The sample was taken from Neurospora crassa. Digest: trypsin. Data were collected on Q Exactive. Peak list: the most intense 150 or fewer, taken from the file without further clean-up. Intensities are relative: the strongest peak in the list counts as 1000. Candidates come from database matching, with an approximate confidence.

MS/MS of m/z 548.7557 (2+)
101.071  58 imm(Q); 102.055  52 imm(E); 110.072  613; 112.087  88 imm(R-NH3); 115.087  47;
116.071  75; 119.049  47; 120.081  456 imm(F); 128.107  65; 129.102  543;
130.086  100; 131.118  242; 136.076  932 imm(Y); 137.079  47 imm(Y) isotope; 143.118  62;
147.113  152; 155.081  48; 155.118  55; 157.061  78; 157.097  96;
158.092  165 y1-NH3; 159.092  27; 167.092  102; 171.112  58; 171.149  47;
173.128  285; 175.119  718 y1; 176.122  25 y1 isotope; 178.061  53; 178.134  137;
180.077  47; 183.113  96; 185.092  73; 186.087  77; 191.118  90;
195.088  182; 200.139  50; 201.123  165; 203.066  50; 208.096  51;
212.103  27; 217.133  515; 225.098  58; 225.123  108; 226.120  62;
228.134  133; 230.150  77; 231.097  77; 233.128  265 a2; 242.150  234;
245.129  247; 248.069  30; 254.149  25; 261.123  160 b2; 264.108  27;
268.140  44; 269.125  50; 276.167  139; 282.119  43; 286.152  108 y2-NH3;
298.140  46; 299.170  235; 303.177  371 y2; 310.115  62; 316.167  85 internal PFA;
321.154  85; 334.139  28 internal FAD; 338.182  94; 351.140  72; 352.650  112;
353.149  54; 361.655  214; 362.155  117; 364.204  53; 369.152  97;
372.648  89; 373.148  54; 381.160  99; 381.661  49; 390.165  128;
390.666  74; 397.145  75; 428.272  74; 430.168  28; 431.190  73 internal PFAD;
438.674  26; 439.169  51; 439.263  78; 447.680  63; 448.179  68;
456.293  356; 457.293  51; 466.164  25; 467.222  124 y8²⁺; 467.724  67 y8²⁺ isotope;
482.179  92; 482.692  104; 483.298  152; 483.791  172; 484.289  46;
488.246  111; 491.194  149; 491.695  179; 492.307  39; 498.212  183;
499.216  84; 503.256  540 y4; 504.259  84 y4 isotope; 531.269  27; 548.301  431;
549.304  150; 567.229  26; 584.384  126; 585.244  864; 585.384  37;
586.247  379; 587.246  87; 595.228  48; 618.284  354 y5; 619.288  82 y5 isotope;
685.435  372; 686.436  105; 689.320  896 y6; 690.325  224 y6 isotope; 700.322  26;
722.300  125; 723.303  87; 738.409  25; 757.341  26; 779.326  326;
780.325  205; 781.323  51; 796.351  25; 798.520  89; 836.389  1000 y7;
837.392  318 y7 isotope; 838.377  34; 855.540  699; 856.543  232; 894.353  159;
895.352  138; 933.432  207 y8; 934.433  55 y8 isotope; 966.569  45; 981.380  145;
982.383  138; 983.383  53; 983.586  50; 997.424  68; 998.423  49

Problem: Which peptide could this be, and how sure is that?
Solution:
- YPFADAEQR - firm, 99%

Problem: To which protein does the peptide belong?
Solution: lysine--tRNA ligase (NCU04020, Q1K609), residues 236 to 244.

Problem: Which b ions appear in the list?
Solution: b2.

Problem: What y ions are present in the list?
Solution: y1, y2, y4, y5, y6, y7 and y8.